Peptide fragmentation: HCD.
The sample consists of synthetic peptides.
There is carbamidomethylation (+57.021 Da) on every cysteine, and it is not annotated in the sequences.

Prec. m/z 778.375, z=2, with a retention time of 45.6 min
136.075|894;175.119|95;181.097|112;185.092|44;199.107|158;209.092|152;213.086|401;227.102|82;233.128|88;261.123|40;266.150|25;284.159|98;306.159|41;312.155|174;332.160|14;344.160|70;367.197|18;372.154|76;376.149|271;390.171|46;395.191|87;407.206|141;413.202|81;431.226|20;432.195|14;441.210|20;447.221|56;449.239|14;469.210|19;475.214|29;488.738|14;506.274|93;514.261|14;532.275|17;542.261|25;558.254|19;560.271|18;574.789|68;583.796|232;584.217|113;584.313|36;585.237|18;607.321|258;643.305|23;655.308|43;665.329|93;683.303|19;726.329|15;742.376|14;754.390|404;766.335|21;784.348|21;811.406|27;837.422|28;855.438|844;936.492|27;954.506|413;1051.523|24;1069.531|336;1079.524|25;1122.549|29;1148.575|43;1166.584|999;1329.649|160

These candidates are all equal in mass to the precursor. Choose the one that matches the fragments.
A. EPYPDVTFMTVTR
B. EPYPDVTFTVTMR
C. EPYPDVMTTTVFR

It is B, EPYPDVTFTVTMR.

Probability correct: 0.99
Interpreted peaks: {"136.075": "immonium Y", "175.119": "y1", "185.092": "int PD-CO", "199.107": "a2", "209.092": "b2-H2O", "213.086": "int PD", "227.102": "b2", "233.128": "int PY-CO", "261.123": "int PY", "306.159": "y2", "312.155": "int PDV", "372.154": "b3-H2O", "376.149": "int YPD", "407.206": "y3", "413.202": "int PDVT", "449.239": "int VTFT", "469.210": "b4-H2O", "475.214": "int YPDV", "506.274": "y4", "560.271": "int PDVTF", "574.789": "y10-H2O^2+", "583.796": "y10^2+", "607.321": "y5", "665.329": "y11^2+", "683.303": "b6-H2O", "754.390": "y6", "784.348": "b7-H2O", "837.422": "y7-H2O", "855.438": "y7", "936.492": "y8-H2O", "954.506": "y8", "1051.523": "y9-H2O", "1069.531": "y9", "1148.575": "y10-H2O", "1166.584": "y10", "1329.649": "y11"}